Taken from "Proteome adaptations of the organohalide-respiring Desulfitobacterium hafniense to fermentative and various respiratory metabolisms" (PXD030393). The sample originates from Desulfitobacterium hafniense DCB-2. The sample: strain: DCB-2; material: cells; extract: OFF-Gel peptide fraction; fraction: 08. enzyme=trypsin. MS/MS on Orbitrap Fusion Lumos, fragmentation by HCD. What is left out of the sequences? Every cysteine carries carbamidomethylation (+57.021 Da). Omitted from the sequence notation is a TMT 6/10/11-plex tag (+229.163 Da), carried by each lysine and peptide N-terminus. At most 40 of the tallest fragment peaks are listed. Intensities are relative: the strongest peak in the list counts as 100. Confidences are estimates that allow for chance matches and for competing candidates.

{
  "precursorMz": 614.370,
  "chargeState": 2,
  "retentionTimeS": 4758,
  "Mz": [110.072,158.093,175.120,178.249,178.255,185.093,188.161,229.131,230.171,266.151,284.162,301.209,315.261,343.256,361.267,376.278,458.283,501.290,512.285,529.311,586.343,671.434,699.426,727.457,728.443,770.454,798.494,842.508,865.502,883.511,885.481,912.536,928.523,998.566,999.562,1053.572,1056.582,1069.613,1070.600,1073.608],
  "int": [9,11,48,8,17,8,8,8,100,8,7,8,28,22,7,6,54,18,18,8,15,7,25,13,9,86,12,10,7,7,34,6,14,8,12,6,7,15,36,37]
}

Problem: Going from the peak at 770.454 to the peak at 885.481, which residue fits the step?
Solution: The step is 115.027; asparagine (N) with deamidation has residue mass 115.027 and matches it.

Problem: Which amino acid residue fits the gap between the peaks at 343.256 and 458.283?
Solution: That is a gap of 115.027, so it matches asparagine (N) with deamidation (residue mass 115.027).

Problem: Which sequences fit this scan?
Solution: IN[Deamidated]GAIPSVAR
Confidence in the match: very strong
Lower-ranked matches: -

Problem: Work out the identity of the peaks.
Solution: 158.09 [y1-NH3] | 175.12 [y1] | 185.09 [int. PS] | 229.13 [y2-NH3] | 230.17 [whole tag] | 266.15 [int. PSV-H2O] | 284.16 [int. PSV] | 315.26 [a1] | 343.26 [b1] | 458.28 [b2] | 512.29 [y5-NH3] | 529.31 [y5] | 586.34 [b4] | 671.43 [a5] | 699.43 [b5] | 770.45 [y8] | 865.50 [b7-H2O] | 883.51 [b7] | 885.48 [y9]

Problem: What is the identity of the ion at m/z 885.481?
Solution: m/z 885.481 corresponds to y9, i.e. the last 9 residues (NGAIPSVAR), charge 1+.

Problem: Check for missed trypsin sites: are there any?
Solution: No missed cleavages.